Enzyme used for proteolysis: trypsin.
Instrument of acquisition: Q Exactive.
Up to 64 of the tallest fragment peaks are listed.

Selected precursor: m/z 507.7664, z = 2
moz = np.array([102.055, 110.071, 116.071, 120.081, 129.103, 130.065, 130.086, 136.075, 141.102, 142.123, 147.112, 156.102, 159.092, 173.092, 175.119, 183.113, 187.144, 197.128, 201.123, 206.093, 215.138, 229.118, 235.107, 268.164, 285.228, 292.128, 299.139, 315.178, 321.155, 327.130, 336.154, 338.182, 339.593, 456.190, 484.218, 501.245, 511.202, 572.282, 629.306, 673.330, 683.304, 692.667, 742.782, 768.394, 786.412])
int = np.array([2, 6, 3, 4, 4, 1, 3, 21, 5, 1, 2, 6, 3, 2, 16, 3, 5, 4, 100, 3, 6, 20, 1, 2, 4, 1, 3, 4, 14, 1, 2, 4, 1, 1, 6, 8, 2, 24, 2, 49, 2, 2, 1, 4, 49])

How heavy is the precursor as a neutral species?
M = (m/z − 1.00728) × 2 = 1013.518 Da.

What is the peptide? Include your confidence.
DILTAYYR
Match confidence: very high, 99%
Lower-ranked matches: n/a

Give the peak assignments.
136.075 (Imm-Y), 173.092 (int(TA)), 175.119 (y1), 187.144 (int(LT-CO)), 197.128 (int(LT-H2O)), 201.123 (a2), 215.138 (int(LT)), 229.118 (b2), 235.107 (int(AY)), 321.155 (y2-NH3), 336.154 (int(TAY)), 338.182 (y2), 484.218 (y3-NH3), 501.245 (y3), 572.282 (y4), 673.330 (y5), 786.412 (y6)

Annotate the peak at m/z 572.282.
At m/z 572.282 the ion is y4, which denotes the last 4 residues (AYYR), charge 1+.